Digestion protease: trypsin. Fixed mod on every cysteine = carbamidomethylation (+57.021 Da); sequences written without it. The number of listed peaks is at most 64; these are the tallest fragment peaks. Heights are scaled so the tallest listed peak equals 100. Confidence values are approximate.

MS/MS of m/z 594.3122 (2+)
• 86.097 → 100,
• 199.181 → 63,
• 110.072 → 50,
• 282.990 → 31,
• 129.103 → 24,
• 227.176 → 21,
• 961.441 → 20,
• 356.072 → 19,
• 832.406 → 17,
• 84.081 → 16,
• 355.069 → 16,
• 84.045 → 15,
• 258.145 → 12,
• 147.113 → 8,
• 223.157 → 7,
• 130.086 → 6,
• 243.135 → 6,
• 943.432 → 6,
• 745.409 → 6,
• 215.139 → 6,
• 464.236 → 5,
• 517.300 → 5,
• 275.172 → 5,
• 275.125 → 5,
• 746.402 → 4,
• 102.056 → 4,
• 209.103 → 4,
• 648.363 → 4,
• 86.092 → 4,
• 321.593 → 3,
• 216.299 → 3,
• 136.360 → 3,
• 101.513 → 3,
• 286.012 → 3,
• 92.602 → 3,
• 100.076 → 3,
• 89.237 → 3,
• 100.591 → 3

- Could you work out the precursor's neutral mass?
  1186.610 Da = 2 × (m/z − 1.00728).

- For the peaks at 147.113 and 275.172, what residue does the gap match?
  Peak-to-peak difference 128.059; matches glutamine (Q), residue mass 128.059.

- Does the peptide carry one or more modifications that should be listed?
  Modifications to report: none.

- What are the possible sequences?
  ILEGEEEIQK
Est. probability: 99%
Also possible: none found

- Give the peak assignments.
  L/I immonium: 86.097
a2: 199.181
y1-H2O: 129.103
b2: 227.176
y8: 961.441
y7: 832.406
K-NH3 immonium: 84.081
E-H2O immonium: 84.045
y2-NH3: 258.145
y1: 147.113
y1-NH3: 130.086
int LE: 243.135
y8-H2O: 943.432
int LE-CO: 215.139
y4: 517.300
y2: 275.172
E immonium: 102.056